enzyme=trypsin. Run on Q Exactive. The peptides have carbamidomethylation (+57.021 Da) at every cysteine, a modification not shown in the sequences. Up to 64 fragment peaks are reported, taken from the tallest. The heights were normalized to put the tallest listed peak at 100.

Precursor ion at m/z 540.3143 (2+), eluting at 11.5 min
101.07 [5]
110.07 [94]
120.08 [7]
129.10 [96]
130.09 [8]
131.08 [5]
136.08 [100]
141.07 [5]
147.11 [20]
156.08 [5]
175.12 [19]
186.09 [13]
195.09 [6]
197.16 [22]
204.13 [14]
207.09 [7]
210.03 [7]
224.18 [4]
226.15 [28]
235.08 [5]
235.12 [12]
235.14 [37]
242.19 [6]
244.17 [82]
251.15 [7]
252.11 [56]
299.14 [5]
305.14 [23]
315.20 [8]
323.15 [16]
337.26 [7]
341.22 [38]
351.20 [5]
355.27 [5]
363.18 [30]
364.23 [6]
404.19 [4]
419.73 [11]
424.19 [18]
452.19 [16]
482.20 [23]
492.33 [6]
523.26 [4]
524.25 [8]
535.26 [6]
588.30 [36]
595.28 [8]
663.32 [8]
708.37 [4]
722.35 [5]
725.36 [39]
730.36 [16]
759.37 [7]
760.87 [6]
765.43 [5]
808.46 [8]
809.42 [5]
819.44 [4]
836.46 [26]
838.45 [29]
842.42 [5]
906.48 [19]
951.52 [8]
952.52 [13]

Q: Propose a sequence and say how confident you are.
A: KLLHGSEAPK [99%]

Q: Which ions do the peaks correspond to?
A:
- 110.07: immonium H
- 129.10: y(1)-H2O
- 130.09: y(1)-NH3
- 147.11: y(1)
- 224.18: b(2)-H2O
- 226.15: y(2)-H2O
- 242.19: b(2)
- 244.17: y(2)
- 315.20: y(3)
- 337.26: b(3)-H2O
- 355.27: b(3)
- 363.18: y(7)++
- 364.23: int LLH
- 419.73: y(8)++
- 492.33: b(4)
- 588.30: y(6)
- 725.36: y(7)
- 765.43: b(7)
- 808.46: a(8)
- 819.44: b(8)-NH3
- 836.46: b(8)
- 838.45: y(8)
- 951.52: y(9)